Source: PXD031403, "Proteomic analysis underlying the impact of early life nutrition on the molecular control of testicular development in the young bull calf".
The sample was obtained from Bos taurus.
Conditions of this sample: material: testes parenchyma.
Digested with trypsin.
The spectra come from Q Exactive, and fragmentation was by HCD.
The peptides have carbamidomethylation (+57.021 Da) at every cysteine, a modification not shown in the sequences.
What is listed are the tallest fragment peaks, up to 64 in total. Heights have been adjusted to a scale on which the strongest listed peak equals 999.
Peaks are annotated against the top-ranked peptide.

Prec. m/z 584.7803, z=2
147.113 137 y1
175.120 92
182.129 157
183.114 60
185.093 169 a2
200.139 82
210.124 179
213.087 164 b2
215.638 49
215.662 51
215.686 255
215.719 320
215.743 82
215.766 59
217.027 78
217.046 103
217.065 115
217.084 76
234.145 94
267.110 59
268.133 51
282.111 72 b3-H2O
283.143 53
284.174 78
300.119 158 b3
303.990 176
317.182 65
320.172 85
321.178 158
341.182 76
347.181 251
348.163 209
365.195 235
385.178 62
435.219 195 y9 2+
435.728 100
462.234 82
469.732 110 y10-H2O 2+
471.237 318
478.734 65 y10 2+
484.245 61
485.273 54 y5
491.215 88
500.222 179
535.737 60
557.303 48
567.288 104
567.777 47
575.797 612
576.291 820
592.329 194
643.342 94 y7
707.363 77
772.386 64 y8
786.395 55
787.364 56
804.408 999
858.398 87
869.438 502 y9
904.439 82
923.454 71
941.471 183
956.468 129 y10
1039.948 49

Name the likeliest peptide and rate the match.
DPSPEASGPSPK (0.99)

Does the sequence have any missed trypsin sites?
No missed sites.